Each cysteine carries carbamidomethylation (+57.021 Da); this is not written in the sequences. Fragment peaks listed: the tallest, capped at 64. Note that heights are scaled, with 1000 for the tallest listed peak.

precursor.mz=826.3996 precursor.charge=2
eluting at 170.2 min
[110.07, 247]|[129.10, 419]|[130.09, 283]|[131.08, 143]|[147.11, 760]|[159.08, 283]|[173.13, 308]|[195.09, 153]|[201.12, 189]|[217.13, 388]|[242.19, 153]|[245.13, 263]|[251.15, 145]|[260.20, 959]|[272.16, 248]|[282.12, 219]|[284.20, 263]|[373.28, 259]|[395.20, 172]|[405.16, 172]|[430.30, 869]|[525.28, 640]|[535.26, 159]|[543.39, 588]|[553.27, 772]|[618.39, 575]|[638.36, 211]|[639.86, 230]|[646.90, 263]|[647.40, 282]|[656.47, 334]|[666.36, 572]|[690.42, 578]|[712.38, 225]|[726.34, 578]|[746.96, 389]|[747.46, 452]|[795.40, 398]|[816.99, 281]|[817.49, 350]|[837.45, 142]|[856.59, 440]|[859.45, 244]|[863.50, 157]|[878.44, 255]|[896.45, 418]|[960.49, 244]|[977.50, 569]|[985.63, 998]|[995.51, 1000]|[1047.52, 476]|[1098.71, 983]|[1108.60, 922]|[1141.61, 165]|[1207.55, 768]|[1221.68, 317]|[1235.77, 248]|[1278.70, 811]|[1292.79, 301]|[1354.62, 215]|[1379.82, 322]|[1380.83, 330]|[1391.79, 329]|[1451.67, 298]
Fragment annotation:
553.27,y4-NH3
1207.55,y10
726.34,y12(2+)
1047.52,y9
173.13,a2
1451.67,y12
960.49,y8
859.45,y7
712.38,y6
1354.62,y11
201.12,b2
ID: TVPFCSTFAAFFTR (secure)
PTMs: only the fixed ones | Formula: C78H110N18O20S | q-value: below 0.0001 | Source protein: Transketolase (TKT, P29401) | Order not shown by the fragments: T1-V2, A9-R14
Apparently also in the isolation window: SALSGHLETVILGLLK, charge 2, m/z 825.99; its peaks: y1 147.11, b2 159.08, y2 260.20, b3 272.16, y3 373.28, y4 430.30, y5 543.39, y6 656.47, b7 666.36, b8 795.40, y8 856.59, b9 896.45, y9 985.63, b10 995.51, y10 1098.71, b11 1108.60, b12 1221.68, y11 1235.77, b13 1278.70, y12 1292.79, y13 1379.82, b14 1391.79

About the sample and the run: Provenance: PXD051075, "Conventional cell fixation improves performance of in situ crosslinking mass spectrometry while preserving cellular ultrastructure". The study's record names Escherichia coli and Homo sapiens. Sample details: strain: A549; material: cells; treatment: 4% formaldehyde fixation; dose: 1 mM labeling reagent; time: 30 min labeling; medium: Ham's F-12K with 10% FBS. The protease here was trypsin. The measurements used Orbitrap Eclipse as the mass spectrometer and HCD for fragmentation.